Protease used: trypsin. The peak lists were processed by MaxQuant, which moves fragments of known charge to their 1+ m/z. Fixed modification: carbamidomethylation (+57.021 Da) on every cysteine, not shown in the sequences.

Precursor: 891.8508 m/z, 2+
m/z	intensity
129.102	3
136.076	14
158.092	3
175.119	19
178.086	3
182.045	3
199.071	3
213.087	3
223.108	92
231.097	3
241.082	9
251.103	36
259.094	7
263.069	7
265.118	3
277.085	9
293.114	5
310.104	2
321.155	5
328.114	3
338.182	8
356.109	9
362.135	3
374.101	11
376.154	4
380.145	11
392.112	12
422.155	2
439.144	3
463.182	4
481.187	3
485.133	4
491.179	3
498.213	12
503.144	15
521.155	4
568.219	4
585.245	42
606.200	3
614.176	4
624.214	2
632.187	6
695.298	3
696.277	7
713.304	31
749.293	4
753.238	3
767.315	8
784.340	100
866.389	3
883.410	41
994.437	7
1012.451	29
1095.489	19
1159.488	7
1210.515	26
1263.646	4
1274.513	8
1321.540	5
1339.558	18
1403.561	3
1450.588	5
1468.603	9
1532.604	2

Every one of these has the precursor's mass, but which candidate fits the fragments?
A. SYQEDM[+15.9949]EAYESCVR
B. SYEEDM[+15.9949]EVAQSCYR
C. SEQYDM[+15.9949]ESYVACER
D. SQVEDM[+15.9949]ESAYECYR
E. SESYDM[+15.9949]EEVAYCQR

Final answer: B, SYEEDM[+15.9949]EVAQSCYR.

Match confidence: 99%
Interpreted peaks: 175.119: y1; 338.182: y2; 498.213: y3; 585.245: y4; 713.304: y5; 784.340: y6; 883.410: y7; 1012.451: y8; 1159.488: y9; 1274.513: y10; 1403.561: y11; 1532.604: y12; 251.103: b2; 380.145: b3; 624.214: b5; 158.092: y1-NH3; 321.155: y2-NH3; 481.187: y3-NH3; 568.219: y4-NH3; 695.298: y5-H2O; 696.277: y5-NH3; 767.315: y6-NH3; 866.389: y7-NH3; 994.437: y8-H2O; 1095.489: y9-CH4SO; 1210.515: y10-CH4SO; 1339.558: y11-CH4SO; 1468.603: y12-CH4SO; 362.135: b3-H2O; 491.179: b4-H2O; 606.200: b5-H2O; 753.238: b6-H2O; 223.108: a2; 231.097: int. EE-CO; 241.082: int. EE-H2O; 259.094: int. EE; 263.069: int. DM[+15.9949]; 265.118: int. YE-CO; 277.085: int. M[+15.9949]E; 293.114: int. YE; 374.101: int. EDM[+15.9949]-H2O; 376.154: int. M[+15.9949]EV; 392.112: int. EDM[+15.9949]; 422.155: int. YEE; 521.155: int. EEDM[+15.9949]; 136.076: Imm-Y